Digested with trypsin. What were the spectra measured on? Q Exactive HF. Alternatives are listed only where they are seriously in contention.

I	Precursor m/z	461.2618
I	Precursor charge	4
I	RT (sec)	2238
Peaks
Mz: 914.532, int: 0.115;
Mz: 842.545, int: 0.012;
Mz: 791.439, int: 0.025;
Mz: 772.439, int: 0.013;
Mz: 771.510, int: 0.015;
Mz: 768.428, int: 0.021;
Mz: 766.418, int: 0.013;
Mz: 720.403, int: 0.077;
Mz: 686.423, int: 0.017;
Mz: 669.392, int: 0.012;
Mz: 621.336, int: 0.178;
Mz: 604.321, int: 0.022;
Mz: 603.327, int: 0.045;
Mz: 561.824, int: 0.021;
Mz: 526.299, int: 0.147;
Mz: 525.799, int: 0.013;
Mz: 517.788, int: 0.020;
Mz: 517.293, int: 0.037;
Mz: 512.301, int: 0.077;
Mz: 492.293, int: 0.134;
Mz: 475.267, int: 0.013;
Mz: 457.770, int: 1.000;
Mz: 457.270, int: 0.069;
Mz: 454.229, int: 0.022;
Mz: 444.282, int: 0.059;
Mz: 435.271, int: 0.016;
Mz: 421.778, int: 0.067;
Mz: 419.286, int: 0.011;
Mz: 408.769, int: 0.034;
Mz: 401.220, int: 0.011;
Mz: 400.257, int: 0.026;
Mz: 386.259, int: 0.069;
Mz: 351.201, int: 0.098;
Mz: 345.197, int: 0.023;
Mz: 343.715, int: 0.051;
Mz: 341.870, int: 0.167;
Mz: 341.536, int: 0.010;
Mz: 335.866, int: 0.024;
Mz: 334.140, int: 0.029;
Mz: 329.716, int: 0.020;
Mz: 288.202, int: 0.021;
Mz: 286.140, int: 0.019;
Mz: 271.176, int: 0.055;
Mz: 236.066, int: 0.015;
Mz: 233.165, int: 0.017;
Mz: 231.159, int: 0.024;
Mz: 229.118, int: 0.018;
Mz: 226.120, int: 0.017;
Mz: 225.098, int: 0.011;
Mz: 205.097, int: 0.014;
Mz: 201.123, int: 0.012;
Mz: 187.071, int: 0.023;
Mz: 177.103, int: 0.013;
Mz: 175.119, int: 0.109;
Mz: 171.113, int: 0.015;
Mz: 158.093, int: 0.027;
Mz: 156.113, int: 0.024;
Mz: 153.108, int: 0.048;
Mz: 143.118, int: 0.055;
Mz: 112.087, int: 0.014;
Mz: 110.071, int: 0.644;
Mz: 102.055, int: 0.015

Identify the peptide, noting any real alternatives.
(+304.21)-RPQIDHAVEGFIR
Estimated confidence: 99%
Next best: none

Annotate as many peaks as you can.
y1 at 175.12, y2 at 288.20, y3 at 435.27, y4 at 492.29, y5 at 621.34, y6 at 720.40, y7 at 791.44, b1^2+ at 231.16, b3 at 686.42, b3^2+ at 343.72, b4^2+ at 400.26, b5 at 914.53, b5^2+ at 457.77, b6^2+ at 526.30, b6^3+ at 351.20, b7^2+ at 561.82, y1-NH3 at 158.09, y2-NH3 at 271.18, y4-NH3 at 475.27, y5-H2O at 603.33, b3-NH3 at 669.39, b6-H2O^2+ at 517.29, b6-NH3^2+ at 517.79, int AV-CO at 143.12, int AV at 171.11, int GF-CO at 177.10, int EG at 187.07, int ID-CO at 201.12, int GF at 205.10, int PQ at 226.12, int ID at 229.12, int VEG at 286.14, int EGF at 334.14, int PQID at 454.23, immonium E at 102.06, immonium H at 110.07, immonium R-NH3 at 112.09